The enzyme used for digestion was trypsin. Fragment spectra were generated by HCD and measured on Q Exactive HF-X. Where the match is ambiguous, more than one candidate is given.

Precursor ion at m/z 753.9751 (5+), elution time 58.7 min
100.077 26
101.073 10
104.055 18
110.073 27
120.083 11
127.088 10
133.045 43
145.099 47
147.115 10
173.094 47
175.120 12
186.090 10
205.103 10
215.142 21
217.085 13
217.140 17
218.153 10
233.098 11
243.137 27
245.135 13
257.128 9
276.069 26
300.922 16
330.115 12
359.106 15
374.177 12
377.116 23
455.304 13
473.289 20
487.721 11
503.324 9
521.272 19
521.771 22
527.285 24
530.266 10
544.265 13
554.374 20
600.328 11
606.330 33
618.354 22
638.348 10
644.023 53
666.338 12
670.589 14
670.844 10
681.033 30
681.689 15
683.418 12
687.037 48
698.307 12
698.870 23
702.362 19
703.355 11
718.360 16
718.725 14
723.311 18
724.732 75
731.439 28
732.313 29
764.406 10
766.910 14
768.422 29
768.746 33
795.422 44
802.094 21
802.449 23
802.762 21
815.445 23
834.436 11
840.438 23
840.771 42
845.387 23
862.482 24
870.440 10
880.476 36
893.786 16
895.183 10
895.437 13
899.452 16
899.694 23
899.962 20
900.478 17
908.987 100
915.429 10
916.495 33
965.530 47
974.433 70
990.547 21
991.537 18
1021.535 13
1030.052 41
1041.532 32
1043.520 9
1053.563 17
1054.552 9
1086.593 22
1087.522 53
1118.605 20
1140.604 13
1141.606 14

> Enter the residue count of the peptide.
35 residues long.

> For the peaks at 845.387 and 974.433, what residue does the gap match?
Here the gap is 129.046, a match for glutamate (E) with its residue mass of 129.043.

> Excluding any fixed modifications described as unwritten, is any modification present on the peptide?
Yes - carbamidomethylation on C11.

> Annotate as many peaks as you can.
y18++ 908.987 | y21+++ 724.732 | b9+ 974.433 | b10+ 1087.522 | y19+++ 644.023 | y20+++ 687.037 | a2+ 145.099 | y19++ 965.530 | b2+ 173.094 | y15++ 795.422 | imm. C(cam) 133.045 | y24+++ M+1 840.771 | y20++ 1030.052 | y17++ 880.476 | y18+++ 606.330 | y8+ 916.495 | b13++ 732.313 | internal-EL 243.137 | imm. H 110.073 | internal-C(+57.02)D 276.069 | y9++ 527.285 | y7+ 815.445 | y24+++ 840.438 | internal-C(+57.02)DT 377.116 | b8+ 845.387 | y21++ 1086.593 | internal-TL 215.142 | y23+++ 802.094 | y4+ 473.289 | y6+ 702.362 | imm. M 104.055 | b13-H2O++ 723.311 | y18-NH3++ 900.478 | y9+ 1053.563 | internal-ML-CO 217.140 | y25+++ 893.786 | internal-C(+57.02)DT-H2O 359.106 | y14++ 766.910 | internal-ML 245.135 | y20-NH3++ 1021.535 | b10++ 544.265 | internal-DT 217.085 | y1+ 175.120 | internal-MLE 374.177 | imm. F 120.083 | b9++ 487.721 | internal-TM 233.098 | internal-TM-CO 205.103

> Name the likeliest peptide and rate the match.
* ATSTEHAFELC(+57.02)DTMLELGGLGHSAAIHTLNDNLAR	99%

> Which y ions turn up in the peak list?
y1, y4, y6, y7, y8, y9, y14, y15, y17, y18, y19, y20, y21, y23, y24 and y25.

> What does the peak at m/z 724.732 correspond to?
m/z: 724.732 | Ion: y21+++ | Description: the last 21 residues (LELGGLGHSAAIHTLNDNLAR), charge 3+

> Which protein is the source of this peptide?
Aldehyde-alcohol dehydrogenase (adhE, A0AAW9JXB7, Carnobacterium maltaromaticum), residues 361 to 395.

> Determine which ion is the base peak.
The peak at m/z 908.987 is assigned to y18++, which represents the last 18 residues (GGLGHSAAIHTLNDNLAR), charge 2+.